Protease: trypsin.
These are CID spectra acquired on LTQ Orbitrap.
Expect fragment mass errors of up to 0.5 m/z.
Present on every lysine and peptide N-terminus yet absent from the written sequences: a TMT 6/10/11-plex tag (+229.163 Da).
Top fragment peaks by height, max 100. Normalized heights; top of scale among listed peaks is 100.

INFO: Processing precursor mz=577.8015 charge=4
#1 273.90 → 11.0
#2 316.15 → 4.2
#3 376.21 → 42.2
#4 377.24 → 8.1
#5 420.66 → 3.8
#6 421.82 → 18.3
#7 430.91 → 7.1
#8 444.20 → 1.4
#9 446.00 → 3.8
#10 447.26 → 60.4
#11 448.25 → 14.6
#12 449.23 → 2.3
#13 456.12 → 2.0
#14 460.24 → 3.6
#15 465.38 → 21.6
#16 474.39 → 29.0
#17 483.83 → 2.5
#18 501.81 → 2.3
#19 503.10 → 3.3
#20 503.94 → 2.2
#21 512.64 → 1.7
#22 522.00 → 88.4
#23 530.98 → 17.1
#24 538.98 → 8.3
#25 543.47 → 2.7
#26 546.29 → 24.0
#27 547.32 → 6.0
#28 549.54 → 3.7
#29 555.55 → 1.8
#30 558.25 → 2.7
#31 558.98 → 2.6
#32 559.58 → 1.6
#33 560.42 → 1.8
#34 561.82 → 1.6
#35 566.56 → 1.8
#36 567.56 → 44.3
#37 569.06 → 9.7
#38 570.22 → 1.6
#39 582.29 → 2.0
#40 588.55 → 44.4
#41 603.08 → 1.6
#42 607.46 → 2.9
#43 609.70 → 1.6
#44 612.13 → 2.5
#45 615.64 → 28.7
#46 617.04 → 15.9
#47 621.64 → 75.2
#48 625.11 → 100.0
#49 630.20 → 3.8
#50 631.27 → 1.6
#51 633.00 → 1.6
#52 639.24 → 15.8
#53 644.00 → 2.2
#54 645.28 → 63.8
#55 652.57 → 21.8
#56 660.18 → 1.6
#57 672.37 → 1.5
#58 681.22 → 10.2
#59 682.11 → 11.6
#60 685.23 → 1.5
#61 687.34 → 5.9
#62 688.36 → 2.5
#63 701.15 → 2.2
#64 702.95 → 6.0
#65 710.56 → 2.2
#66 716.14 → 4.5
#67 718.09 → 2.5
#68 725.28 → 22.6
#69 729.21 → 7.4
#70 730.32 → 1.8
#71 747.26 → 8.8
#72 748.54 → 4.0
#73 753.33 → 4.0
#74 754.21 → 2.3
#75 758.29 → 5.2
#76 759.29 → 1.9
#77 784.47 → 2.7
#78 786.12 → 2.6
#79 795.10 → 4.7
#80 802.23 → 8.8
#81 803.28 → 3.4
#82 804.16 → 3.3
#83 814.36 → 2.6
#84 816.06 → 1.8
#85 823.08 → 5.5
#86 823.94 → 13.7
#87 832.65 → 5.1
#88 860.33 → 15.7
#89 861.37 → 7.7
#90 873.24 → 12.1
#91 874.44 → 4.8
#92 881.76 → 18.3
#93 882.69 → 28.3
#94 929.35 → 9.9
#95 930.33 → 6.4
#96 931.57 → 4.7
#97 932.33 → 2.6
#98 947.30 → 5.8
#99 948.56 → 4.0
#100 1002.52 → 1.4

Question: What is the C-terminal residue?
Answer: K, that is, lysine.

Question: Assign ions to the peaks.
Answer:
* 625.11 = y11++
* 645.28 = y4
* 447.26 = y2
* 588.55 = b9++
* 567.56 = y10++
* 376.21 = y1
* 474.39 = b7++
* 546.29 = y3
* 725.28 = y13++
* 652.57 = b11++
* 881.76 = b16++
* 617.04 = b10++
* 860.33 = b6
* 448.25 = y2 isotope
* 273.90 = y3++
* 681.22 = y12++
* 929.35 = b7-H2O
* 747.26 = b5
* 538.98 = y9++
* 377.24 = y1 isotope
* 861.37 = b6 isotope
* 729.21 = b5-H2O
* 930.33 = b7-H2O isotope
* 547.32 = y3 isotope
* 947.30 = b7
* 460.24 = a2
* 730.32 = b5-H2O isotope

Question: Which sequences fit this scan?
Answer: EEDGSLSLDGADSTGVVAK - 99%

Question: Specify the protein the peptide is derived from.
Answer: Transcription intermediary factor 1-beta (TRIM28, Q13263), residues 677 to 695.

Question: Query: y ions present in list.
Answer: y1, y2, y3, y4, y9, y10, y11, y12 and y13.

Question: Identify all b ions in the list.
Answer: b5, b6, b7, b9, b10, b11 and b16.

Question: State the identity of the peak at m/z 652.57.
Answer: That's b11++ at m/z 652.57, in other words the first 11 residues (EEDGSLSLDGA), charge 2+.